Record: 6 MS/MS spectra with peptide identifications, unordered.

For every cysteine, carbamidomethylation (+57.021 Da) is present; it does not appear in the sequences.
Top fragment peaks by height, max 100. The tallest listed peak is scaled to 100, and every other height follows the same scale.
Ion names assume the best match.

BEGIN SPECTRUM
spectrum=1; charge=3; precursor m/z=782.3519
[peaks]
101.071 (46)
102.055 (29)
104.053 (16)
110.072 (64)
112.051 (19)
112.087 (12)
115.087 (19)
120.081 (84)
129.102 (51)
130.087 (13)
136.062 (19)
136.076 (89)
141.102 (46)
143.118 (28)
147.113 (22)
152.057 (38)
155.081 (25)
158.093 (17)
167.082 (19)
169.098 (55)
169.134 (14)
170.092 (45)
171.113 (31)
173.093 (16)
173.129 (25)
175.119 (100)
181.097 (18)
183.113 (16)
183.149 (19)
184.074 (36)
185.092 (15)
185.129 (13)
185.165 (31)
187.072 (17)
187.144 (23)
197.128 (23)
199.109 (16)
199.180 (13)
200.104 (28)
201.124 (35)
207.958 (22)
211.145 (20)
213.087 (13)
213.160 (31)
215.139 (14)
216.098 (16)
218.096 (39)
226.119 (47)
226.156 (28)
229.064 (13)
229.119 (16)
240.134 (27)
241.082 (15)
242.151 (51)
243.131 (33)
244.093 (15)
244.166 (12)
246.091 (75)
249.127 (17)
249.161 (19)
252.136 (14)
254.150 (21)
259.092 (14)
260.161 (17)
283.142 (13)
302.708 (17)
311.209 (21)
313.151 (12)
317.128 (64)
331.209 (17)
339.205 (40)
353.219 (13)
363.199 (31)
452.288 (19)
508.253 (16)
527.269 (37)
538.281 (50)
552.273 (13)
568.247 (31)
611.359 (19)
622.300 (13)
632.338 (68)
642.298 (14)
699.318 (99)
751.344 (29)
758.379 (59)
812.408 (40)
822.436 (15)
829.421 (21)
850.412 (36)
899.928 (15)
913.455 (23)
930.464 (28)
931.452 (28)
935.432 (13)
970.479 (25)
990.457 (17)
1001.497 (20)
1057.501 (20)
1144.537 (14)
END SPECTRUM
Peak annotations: 175.119 [y1 +R] | 527.269 [y4 +NTH] | 642.298 [y5 +D] | 699.318 [y6 +G] | 812.408 [y7 +L] | 913.455 [y8 +T] | 970.479 [y9 +G] | 1057.501 [y10 +S] | 1144.537 [y11 +S] | 187.072 [b2 +AD] | 508.253 [b5 +IAH] | 622.300 [b6 +N] | 751.344 [b7 +E] | 850.412 [b8 +V] | 158.093 [y1-NH3] | 990.457 [b10-H3PO4] | 552.273 [b11-H3PO4²⁺] | 102.055 [imm E] | 110.072 [imm H] | 112.087 [imm R-NH3]
Top hit: ADIAHNEVAS(ph)LSSGTLGDNTHR
Estimated confidence: 95%
Lower-ranked matches: ADIAHNEVASLS(ph)SGTLGDNTHR, 5%
The doubt is over which residue is modified.

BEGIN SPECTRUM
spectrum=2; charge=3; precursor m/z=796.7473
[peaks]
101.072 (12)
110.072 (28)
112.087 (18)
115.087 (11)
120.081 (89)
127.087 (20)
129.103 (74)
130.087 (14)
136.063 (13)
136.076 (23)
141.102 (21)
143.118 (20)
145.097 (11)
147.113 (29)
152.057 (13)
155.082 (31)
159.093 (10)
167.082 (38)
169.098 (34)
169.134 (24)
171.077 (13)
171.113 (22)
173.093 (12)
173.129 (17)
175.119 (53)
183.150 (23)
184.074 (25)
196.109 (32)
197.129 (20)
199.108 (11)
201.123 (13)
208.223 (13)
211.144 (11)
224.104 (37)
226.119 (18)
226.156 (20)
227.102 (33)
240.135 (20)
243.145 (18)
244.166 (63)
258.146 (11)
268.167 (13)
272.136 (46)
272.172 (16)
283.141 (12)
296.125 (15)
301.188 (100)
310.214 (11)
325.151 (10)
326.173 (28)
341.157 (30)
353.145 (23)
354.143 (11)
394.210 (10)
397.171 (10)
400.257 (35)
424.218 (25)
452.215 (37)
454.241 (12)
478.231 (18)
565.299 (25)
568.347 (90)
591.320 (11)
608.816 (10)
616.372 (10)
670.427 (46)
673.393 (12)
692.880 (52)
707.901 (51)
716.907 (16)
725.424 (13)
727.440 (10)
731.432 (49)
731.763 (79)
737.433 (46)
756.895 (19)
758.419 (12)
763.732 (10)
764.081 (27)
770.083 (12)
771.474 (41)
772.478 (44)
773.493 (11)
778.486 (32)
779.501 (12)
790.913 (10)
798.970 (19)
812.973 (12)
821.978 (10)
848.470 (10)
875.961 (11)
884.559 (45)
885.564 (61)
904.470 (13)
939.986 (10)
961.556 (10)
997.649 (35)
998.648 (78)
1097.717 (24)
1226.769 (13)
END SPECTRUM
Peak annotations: 147.113 [y1 +K] | 244.166 [y2 +P] | 301.188 [y3 +G] | 400.257 [y4 +V] | 568.347 [y6 +PA] | 778.486 [y8 +PI] | 272.136 [b2 +RD] | 608.816 [b10²⁺] | 129.103 [y1-H2O] | 130.087 [y1-NH3] | 226.156 [y2-H2O] | 961.556 [y10-H3PO4] | 341.157 [b3-H3PO4] | 454.241 [b4-H3PO4] | 616.372 [b11-H3PO4²⁺] | 673.393 [b12-H3PO4²⁺] | 756.895 [b13-H3PO4²⁺] | 764.081 [prec-H3PO4³⁺] | 268.167 [int PAV] | 283.141 [int PAN] | 112.087 [imm R-NH3]
Top hit: RDS(ph)IIRPANLLNS(ph)PIPAVGPK
Estimated confidence: 99%

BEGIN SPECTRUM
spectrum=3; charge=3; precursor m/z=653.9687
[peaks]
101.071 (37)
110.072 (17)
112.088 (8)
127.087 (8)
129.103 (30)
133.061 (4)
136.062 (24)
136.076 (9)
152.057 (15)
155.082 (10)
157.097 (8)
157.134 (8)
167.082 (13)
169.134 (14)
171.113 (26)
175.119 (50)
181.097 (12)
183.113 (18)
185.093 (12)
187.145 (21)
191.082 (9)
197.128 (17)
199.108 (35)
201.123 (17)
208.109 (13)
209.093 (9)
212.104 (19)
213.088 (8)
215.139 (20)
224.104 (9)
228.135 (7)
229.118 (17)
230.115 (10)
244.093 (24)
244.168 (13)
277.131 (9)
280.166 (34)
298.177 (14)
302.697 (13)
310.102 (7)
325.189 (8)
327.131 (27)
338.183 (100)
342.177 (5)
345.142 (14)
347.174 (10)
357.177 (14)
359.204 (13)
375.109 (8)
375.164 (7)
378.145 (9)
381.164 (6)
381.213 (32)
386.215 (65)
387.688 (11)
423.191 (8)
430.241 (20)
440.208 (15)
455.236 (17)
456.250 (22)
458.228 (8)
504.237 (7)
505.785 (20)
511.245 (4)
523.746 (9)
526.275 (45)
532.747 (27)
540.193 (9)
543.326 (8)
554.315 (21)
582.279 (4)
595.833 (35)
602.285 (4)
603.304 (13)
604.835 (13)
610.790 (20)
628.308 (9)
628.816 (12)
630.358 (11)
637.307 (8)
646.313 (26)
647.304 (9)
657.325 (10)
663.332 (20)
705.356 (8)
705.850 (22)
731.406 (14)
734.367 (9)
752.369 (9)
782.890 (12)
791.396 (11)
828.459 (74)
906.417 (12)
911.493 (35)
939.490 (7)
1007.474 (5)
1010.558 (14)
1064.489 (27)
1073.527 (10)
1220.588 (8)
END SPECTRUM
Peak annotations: 175.119 [y1 +R] | 386.215 [y3 +PN] | 229.118 [b2 +ID] | 357.177 [b3 +Q] | 458.228 [b4 +T] | 455.236 [y4-H3PO4] | 526.275 [y5-H3PO4] | 663.332 [y6-H3PO4] | 791.396 [y7-H3PO4] | 906.417 [y8-H3PO4] | 1007.474 [y9-H3PO4] | 504.237 [y9-H3PO4²⁺] | 1064.489 [y10-H3PO4] | 532.747 [y10-H3PO4²⁺] | 582.279 [y11-H3PO4²⁺] | 1220.588 [y12-H3PO4] | 610.790 [y12-H3PO4²⁺] | 646.313 [y13-H3PO4²⁺] | 201.123 [a2] | 228.135 [int AGV] | 327.131 [int DQT-H2O] | 345.142 [int DQT] | 101.071 [imm Q] | 110.072 [imm H] | 112.088 [imm R-NH3]
Top hit: IDQTLAGVGTDQHAS(ph)PNR
Estimated confidence: 99%

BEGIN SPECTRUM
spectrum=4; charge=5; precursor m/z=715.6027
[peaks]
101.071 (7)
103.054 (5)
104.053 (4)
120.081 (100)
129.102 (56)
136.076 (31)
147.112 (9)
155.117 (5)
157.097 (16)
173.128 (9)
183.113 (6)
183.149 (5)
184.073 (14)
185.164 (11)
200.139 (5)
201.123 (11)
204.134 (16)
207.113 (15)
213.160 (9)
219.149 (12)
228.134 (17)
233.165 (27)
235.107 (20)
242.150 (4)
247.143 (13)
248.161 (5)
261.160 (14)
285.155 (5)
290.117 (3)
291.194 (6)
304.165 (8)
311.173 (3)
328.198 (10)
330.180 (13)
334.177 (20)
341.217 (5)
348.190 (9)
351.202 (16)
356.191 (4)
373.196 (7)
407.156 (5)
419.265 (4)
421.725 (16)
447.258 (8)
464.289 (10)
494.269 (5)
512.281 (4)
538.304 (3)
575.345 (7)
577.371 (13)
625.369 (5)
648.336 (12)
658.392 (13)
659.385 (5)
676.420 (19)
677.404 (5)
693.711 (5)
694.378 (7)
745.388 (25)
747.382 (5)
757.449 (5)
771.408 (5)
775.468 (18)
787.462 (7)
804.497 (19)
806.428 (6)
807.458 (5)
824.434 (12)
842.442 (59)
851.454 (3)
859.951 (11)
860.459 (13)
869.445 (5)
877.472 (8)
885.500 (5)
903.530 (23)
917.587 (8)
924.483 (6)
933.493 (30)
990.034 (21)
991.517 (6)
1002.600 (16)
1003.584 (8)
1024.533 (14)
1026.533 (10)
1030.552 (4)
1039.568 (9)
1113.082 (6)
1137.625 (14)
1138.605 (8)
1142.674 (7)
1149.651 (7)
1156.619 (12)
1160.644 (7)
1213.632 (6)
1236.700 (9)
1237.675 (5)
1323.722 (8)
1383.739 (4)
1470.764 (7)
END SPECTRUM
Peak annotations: 147.112 [y1 +K] | 248.161 [y2 +T] | 648.336 [y6] | 745.388 [y7 +P] | 373.196 [y7²⁺] | 842.442 [y8 +P] | 421.725 [y8²⁺] | 824.434 [y15²⁺] | 859.951 [y16²⁺ +A] | 933.493 [y17²⁺ +F] | 990.034 [y18²⁺ +I] | 1039.568 [y19²⁺ +V] | 1113.082 [y20²⁺ +F] | 1156.619 [y21²⁺ +S] | 771.408 [y21³⁺] | 575.345 [b5] | 775.468 [b7 +TV] | 903.530 [b9 +AG] | 1002.600 [b10 +V] | 1149.651 [b11 +F] | 129.102 [y1-H2O] | 1024.533 [y10-NH3] | 512.281 [y10-H2O²⁺] | 851.454 [y16-NH3²⁺] | 924.483 [y17-H2O²⁺] | 1030.552 [y19-H2O²⁺] | 658.392 [b6-H2O] | 659.385 [b6-NH3] | 757.449 [b7-H2O] | 157.097 [int GV] | 173.128 [int TV-CO] | 183.113 [int TV-H2O] | 185.164 [int VL-CO] | 200.139 [int AK] | 201.123 [int TV] | 207.113 [int AY-CO] | 213.160 [int VL] | 219.149 [int VF-CO] | 228.134 [int VAG] | 233.165 [int FL-CO] | 235.107 [int AY] | 247.143 [int VF] | 261.160 [int FL] | 304.165 [int GVF] | 334.177 [int SFV] | 348.190 [int LAY] | 447.258 [int VLAY] | 104.053 [imm M] | 120.081 [imm F] | 136.076 [imm Y] | 860.459 [y16²⁺+i]
Top hit: KVLAYTVAGVFLSFVIFATMRAFAKPPPATMTK
Estimated confidence: 99%

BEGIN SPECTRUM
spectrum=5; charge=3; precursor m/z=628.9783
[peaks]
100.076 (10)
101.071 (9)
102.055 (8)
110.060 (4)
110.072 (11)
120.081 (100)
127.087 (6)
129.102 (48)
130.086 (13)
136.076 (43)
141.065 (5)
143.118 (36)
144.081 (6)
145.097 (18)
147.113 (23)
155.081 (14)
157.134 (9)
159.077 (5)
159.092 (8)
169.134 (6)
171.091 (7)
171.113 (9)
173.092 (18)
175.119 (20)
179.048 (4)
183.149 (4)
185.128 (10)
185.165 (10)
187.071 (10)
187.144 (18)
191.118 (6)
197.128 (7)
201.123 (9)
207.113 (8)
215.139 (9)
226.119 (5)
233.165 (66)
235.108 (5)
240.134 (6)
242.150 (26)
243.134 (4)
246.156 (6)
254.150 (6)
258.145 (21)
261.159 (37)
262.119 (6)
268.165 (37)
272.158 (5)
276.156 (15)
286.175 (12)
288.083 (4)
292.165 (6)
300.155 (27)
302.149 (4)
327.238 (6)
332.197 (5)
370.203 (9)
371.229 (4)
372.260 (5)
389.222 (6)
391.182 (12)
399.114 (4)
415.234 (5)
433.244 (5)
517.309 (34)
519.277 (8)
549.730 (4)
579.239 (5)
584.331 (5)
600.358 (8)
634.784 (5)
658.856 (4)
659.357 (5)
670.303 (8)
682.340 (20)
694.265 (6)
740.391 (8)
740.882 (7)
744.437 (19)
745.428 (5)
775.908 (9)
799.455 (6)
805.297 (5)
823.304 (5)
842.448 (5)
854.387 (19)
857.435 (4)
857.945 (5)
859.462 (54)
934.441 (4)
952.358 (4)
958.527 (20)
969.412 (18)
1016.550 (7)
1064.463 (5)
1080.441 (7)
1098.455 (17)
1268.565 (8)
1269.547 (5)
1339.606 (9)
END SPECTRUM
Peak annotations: 147.113 [y1 +K] | 276.156 [y2 +E] | 391.182 [y3 +D] | 519.277 [y4 +K] | 682.340 [y5 +Y] | 854.387 [y7 +GD] | 969.412 [y8 +D] | 1098.455 [y9 +E] | 549.730 [y9²⁺] | 1268.565 [y11 +GI] | 634.784 [y11²⁺] | 1339.606 [y12 +A] | 670.303 [y12²⁺] | 173.092 [b2 +AT] | 286.175 [b3 +I] | 433.244 [b4 +F] | 129.102 [y1-H2O] | 130.086 [y1-NH3] | 258.145 [y2-H2O] | 1080.441 [y9-H2O] | 155.081 [b2-H2O] | 268.165 [b3-H2O] | 415.234 [b4-H2O] | 145.097 [a2] | 242.150 [int IAG] | 288.083 [int DGD] | 300.155 [int GIE] | 332.197 [int FIA] | 102.055 [imm E] | 120.081 [imm F] | 136.076 [imm Y]
Top hit: ATIFIAGIEDGDYKDEK
Estimated confidence: 99%

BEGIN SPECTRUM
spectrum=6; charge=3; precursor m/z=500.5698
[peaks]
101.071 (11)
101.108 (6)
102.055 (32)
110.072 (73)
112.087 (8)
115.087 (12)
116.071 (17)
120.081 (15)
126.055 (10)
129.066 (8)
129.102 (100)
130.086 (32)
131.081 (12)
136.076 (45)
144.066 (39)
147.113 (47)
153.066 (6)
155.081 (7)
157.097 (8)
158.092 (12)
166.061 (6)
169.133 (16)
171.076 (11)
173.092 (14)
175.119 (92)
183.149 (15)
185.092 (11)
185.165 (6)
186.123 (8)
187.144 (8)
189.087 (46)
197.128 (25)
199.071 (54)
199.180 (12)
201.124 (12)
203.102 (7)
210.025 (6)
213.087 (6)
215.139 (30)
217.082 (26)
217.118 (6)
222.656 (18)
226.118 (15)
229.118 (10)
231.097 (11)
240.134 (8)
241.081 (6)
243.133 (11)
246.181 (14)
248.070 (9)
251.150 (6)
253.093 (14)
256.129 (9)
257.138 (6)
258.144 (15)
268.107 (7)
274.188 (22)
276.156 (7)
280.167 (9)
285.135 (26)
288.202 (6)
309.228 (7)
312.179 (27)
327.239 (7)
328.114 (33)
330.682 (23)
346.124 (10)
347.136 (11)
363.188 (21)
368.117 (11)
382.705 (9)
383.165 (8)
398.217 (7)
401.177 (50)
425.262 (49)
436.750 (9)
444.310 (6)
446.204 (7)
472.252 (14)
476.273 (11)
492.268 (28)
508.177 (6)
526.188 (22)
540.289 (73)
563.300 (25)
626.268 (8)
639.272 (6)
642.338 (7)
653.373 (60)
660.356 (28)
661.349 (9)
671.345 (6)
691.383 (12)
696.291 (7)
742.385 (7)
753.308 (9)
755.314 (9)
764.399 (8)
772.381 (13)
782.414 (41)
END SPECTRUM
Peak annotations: 147.113 [y1 +K] | 276.156 [y2 +E] | 363.188 [y3 +S] | 476.273 [y4 +L] | 563.300 [y5 +S] | 660.356 [y6 +P] | 330.682 [y6²⁺] | 526.188 [b5] | 639.272 [b6 +L] | 696.291 [b7 +G] | 753.308 [b8 +G] | 129.102 [y1-H2O] | 130.086 [y1-NH3] | 258.144 [y2-H2O] | 173.092 [y3-H2O²⁺] | 642.338 [y6-H2O] | 508.177 [b5-H2O] | 131.081 [a2] | 101.108 [imm K] | 102.055 [imm E] | 110.072 [imm H]
Top hit: SADHDLGGSPSLSEK
Estimated confidence: 99%

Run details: This one is from Neurospora crassa. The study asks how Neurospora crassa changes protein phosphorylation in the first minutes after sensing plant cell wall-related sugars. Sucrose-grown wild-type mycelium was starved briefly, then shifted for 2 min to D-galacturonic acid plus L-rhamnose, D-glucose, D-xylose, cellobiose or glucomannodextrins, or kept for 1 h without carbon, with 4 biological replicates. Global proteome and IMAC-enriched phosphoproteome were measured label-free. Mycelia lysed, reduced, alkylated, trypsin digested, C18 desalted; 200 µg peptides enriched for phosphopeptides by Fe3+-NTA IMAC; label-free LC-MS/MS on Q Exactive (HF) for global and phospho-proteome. Protease used: trypsin.